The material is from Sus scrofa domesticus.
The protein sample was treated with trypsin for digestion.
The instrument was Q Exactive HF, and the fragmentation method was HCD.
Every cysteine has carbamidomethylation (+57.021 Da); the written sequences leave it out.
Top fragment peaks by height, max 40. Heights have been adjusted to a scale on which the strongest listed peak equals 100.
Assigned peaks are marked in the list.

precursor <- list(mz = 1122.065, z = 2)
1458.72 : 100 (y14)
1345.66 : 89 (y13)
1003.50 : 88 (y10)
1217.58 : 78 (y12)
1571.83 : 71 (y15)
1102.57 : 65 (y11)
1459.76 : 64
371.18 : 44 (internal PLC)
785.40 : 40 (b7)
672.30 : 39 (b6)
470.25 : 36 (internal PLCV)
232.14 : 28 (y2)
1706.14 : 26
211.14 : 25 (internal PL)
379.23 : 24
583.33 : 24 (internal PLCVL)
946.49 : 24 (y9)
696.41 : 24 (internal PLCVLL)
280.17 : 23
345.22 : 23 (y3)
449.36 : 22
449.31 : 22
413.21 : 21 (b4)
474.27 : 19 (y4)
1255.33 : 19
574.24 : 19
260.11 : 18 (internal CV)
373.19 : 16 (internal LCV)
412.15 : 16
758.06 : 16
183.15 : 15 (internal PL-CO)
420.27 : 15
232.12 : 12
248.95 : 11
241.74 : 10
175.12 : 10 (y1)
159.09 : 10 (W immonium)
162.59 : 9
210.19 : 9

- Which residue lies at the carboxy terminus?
  R, arginine.

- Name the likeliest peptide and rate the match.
  SDPLCVLLQDVGGGTWAELGR (very high)